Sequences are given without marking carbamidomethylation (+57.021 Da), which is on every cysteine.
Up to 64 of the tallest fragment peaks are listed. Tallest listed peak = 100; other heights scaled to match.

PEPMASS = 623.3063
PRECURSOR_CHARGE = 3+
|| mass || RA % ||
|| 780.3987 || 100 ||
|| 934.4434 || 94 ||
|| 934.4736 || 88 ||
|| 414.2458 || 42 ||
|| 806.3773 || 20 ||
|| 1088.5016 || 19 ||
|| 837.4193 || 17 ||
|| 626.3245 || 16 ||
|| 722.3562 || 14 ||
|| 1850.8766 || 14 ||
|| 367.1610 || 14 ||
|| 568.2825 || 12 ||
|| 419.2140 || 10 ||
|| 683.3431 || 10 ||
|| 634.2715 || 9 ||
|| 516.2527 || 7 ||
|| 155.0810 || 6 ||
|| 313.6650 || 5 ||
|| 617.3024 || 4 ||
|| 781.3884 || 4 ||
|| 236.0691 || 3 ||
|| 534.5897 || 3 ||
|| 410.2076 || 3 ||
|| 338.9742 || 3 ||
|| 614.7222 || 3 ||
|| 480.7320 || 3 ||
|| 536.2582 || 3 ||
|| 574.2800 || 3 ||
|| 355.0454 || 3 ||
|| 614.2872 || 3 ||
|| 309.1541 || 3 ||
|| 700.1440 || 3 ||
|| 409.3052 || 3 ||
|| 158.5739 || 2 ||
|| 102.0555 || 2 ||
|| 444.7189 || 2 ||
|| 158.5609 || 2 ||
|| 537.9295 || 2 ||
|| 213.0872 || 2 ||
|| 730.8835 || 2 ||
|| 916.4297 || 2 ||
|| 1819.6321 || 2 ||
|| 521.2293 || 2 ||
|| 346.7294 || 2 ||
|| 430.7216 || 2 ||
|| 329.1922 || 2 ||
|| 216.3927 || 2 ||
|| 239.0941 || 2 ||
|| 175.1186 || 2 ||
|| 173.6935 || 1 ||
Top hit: AGPARDPGPDPGPGPDPAAR
Probability correct: 0.99
Modified residues: none
Molecular formula: C79H122N26O27
Theoretical neutral mass: 1866.8973 Da
Error: -0.1 ppm
Intensity explained: 81%
Bond coverage: 10 of 19
Taxon: Homo sapiens
Measured neutral mass: 1866.897 Da
Order not fixed by the main ion series: A1-D6, P7-G8, P15-D16, P17-A19
Fragment matches: 155.0810 = int. GP, 175.1186 = y1, 213.0872 = int. DP, 309.1541 = int. PGPG, 313.6650 = y6^2, 367.1610 = int. DPGP, 410.2076 = b9^2, 414.2458 = y4, 419.2140 = y9^2, 516.2527 = b11^2, 568.2825 = b6, 617.3024 = precursor-H2O^3, 626.3245 = y6, 683.3431 = y7, 722.3562 = b8, 780.3987 = y8, 837.4193 = y9, 916.4297 = b10-H2O, 934.4434 = b10, 934.4736 = y10, 1088.5016 = b12

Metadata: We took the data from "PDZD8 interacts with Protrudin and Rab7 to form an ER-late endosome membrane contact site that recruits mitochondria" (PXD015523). Species of origin: Homo sapiens. DSP-crosslinked HCT116 lysates; antibody pull-down on protein G magnetic beads, on-column trypsin digestion, C18 StageTips; 50 cm PepMap column, 140 min gradient, Q Exactive Plus, data-dependent top-10 HCD; MaxQuant/Andromeda peak lists. Sample conditions: strain: HCT116; material: cells; treatment: DSP crosslinking; extract: immunoprecipitation, on-bead tryptic digest. Protease used: trypsin. The spectra were recorded on Q Exactive Plus. The software merged each recognised isotope cluster into one peak at charge 1.